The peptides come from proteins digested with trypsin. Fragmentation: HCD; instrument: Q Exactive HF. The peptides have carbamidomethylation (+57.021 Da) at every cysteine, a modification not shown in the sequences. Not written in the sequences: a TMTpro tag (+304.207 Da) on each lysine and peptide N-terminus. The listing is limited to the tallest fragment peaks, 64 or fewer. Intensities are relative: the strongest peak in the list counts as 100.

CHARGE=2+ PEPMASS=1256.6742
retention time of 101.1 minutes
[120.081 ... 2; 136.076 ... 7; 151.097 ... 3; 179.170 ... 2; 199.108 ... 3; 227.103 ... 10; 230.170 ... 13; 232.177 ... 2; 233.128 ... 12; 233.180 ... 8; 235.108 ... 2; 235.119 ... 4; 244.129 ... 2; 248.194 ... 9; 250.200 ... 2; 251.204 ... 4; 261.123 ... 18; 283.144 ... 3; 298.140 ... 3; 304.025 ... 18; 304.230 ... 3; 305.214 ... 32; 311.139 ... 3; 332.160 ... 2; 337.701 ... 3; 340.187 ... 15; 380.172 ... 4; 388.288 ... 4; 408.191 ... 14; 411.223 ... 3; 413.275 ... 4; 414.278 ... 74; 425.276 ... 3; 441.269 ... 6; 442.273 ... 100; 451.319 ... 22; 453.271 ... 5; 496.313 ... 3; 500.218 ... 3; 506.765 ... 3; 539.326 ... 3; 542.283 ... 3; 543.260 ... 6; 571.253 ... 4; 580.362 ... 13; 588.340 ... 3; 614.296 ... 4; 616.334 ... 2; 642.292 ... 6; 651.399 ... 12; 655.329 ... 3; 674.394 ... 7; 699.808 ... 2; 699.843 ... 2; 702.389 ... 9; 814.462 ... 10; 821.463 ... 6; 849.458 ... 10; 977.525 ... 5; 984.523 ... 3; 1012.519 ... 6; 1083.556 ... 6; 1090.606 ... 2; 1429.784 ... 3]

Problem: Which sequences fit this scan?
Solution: {"HPYFYAPELLYYAEK": "99%"}

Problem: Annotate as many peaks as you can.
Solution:
451.319: y1 +K
580.362: y2 +E
651.399: y3 +A
814.462: y4 +Y
977.525: y5 +Y
1090.606: y6 +L
1429.784: y9 +PEL
442.273: b1 +H
539.326: b2 +P
702.389: b3 +Y
849.458: b4 +F
1012.519: b5 +Y
1083.556: b6 +A
655.329: b8++ +PE
414.278: a1
674.394: a3
821.463: a4
984.523: a5
199.108: int(PE-CO)
227.103: int(PE)
233.128: int(PY-CO)
235.108: int(YA)
261.123: int(PY)
283.144: int(YF-CO)
298.140: int(APE)
311.139: int(YF)
332.160: int(YAP)
340.187: int(PEL)
408.191: int(PYF)
411.223: int(APEL)
453.271: int(PELL)
571.253: int(PYFY)
616.334: int(PELLY)
642.292: int(PYFYA)
120.081: F immonium
136.076: Y immonium
305.214: intact tag

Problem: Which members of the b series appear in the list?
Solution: b1, b2, b3, b4, b5, b6 and b8.

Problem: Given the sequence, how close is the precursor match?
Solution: The calculated m/z is 1256.6740, so the error is +0.1 ppm.

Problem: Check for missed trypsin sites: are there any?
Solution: Zero missed sites.